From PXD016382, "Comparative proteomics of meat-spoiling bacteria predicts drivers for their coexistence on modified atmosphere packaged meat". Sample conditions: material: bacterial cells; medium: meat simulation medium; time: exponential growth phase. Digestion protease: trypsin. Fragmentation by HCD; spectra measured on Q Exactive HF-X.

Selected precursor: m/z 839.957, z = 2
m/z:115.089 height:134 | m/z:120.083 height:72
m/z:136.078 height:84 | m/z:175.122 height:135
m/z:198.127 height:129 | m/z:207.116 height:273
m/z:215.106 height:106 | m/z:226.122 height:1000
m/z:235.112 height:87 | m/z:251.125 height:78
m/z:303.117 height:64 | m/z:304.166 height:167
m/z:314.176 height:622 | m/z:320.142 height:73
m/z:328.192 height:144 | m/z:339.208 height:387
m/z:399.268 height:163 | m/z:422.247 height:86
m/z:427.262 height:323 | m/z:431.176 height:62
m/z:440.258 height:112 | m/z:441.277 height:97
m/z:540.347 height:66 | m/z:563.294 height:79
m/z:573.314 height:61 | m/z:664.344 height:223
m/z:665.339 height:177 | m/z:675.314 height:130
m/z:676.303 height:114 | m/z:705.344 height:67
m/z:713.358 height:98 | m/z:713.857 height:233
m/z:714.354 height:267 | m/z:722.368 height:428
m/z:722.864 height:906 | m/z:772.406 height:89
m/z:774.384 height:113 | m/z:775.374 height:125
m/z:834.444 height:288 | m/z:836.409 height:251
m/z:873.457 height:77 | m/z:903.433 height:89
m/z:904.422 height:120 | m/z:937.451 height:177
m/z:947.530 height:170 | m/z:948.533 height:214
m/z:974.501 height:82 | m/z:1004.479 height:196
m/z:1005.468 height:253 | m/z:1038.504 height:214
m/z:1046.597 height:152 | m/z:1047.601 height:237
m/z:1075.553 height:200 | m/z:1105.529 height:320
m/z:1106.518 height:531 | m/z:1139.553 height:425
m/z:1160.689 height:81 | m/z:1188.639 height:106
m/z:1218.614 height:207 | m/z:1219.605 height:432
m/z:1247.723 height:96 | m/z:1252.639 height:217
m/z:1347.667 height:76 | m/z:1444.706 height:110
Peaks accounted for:
  175.122 y1
  215.106 b2
  314.176 b3
  328.192 int(DVI)
  399.268 a4
  427.262 b4
  441.277 int(DVII)
  540.347 b5
  772.406 y8-CH4SO
  836.409 y8
  873.457 y9-CH4SO
  937.451 y9
  974.501 y10-CH4SO
  1038.504 y10
  1075.553 y11-CH4SO
  1139.553 y11
  1188.639 y12-CH4SO
  1219.605 b12
  1252.639 y12
Peptide: VDVIITTTGDGM(ox)TLAR (90%)
Mods: oxidation on M12; Elemental formula: C70H123N19O26S; Matched intensity: 30%; Bonds covered: 9 of 15; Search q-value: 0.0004
Probably co-isolated: SFPQLTTEVQENER/2 at m/z 839.42, with b2 235.112, y2 304.166, b5 573.314, y5 675.314, y6 774.384, y7 903.433, y8 1004.479, y9 1105.529, y10 1218.614